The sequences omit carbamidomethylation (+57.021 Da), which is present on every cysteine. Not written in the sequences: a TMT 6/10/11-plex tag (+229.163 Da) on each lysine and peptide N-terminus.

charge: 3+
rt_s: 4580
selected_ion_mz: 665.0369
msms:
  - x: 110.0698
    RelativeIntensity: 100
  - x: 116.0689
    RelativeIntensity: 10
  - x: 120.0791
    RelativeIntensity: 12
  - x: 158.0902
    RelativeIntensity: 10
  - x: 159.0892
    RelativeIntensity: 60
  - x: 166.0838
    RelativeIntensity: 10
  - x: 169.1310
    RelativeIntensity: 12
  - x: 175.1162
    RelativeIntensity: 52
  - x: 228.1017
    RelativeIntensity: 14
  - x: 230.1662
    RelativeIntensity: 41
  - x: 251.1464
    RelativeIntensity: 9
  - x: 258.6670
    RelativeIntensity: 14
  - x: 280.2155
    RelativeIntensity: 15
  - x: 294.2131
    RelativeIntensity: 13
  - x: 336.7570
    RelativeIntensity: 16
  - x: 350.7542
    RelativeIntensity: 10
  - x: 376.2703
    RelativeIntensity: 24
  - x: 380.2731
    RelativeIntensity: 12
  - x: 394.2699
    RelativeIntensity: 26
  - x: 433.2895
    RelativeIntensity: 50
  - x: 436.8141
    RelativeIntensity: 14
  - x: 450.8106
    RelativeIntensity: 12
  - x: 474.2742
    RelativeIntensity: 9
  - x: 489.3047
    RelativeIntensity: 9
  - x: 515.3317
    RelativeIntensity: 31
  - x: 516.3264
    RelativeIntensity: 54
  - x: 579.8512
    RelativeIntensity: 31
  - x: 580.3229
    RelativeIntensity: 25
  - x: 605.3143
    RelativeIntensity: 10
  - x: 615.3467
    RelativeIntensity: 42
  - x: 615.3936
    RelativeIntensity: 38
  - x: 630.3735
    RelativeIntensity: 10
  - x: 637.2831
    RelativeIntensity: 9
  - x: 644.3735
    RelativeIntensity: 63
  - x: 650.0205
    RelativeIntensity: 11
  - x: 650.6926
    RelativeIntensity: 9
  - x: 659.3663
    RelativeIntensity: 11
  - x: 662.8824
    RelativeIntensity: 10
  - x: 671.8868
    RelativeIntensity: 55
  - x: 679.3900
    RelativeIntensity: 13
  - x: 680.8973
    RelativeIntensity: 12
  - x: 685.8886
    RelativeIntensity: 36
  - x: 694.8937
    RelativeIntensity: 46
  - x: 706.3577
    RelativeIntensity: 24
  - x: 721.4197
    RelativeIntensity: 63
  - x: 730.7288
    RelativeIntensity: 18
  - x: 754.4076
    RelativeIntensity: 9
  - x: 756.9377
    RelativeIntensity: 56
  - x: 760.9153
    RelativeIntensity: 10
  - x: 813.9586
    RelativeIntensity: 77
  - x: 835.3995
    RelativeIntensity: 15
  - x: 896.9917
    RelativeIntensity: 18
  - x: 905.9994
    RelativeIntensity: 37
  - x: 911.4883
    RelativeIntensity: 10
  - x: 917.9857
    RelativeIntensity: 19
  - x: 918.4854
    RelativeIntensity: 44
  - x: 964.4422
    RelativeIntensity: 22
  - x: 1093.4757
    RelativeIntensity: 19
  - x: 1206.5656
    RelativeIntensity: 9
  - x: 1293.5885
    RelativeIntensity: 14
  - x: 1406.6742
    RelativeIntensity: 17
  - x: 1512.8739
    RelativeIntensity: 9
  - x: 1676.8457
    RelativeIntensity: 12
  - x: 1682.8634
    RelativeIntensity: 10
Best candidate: KLSLEEETMWLR, probability 99%
Modified residues: only the fixed ones; Elemental formula: C84[13C]8H151N19[15N]2O25S; Theoretical neutral mass: 1992.1120 Da; Error: -11.6 ppm; Matched intensity: 36%; Backbone bonds with an ion: 10 of 11; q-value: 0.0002; Protein: N-alpha-acetyltransferase 25, NatB auxiliary subunit (Naa25, Q8BWZ3); Location: 677-688; Organism: Mus musculus; Residues the ladder does not order: W10-L11
Annotated peaks: 158.0902 is y1-NH3, 159.0892 is immonium W, 175.1162 is y1, 230.1662 is intact tag, 294.2131 is b1^2+, 350.7542 is b2^2+, 394.2699 is b3^2+, 450.8106 is b4^2+, 474.2742 is y3, 515.3317 is b5^2+, 579.8512 is b6^2+, 605.3143 is y4, 644.3735 is b7^2+, 685.8886 is b8-H2O^2+, 694.8937 is b8^2+, 706.3577 is y5, 835.3995 is y6, 964.4422 is y7, 1093.4757 is y8, 1206.5656 is y9, 1293.5885 is y10, 1406.6742 is y11

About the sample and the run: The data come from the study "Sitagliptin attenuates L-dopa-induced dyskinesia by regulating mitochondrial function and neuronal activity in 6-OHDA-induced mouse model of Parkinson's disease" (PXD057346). Species: Mus musculus. The study tests whether sitagliptin, an antidiabetic drug, reduces L-dopa-induced dyskinesia in a mouse model of Parkinson's disease made by unilateral 6-OHDA lesion. Lesioned mice received L-dopa with vehicle or with sitagliptin for 11 days, and striatal proteomes were compared by TMT 11-plex labelling with high-pH fractionation. Experimental condition: run type: fraction series; material: striatum; mixed conditions: vehicle + L-dopa and sitagliptin + L-dopa; fraction: fraction 07. Protease used: trypsin. Which instrument and fragmentation? Orbitrap Exploris 240 and HCD.